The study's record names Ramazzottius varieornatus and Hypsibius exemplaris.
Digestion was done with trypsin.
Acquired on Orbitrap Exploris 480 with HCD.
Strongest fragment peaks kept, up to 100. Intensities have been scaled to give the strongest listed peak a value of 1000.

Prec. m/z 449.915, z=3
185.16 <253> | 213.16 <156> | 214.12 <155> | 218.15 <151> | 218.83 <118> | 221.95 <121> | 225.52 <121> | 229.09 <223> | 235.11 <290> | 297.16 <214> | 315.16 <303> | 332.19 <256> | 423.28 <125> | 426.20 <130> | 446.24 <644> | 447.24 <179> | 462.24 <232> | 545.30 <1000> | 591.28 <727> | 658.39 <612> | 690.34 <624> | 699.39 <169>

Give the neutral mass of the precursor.
1346.723 Da, from (m/z − 1.00728) × 3.

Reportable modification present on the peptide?
No, none to report.

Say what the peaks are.
545.30 (y5), 591.28 (b5), 446.24 (y4), 690.34 (b6), 658.39 (y6), 315.16 (b3), 332.19 (y3), 185.16 (int(VL-CO)), 462.24 (b4), 229.09 (int(NN)), 297.16 (b3-H2O), 213.16 (int(VL)), 214.12 (int(VN)), 218.15 (y2)

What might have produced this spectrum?
KGEFEVLVNNAK
Posterior probability: 99%

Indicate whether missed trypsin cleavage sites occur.
The enzyme failed to cut after K1, giving a count of 1.

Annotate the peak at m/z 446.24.
The peak at m/z 446.24 comes from y4, that is, the last 4 residues (NNAK), charge 1+.

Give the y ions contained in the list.
y2, y3, y4, y5 and y6.

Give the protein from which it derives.
FAS1 domain-containing protein (BV898_11321, A0A1W0WH06, Hypsibius exemplaris), residues 328 to 339.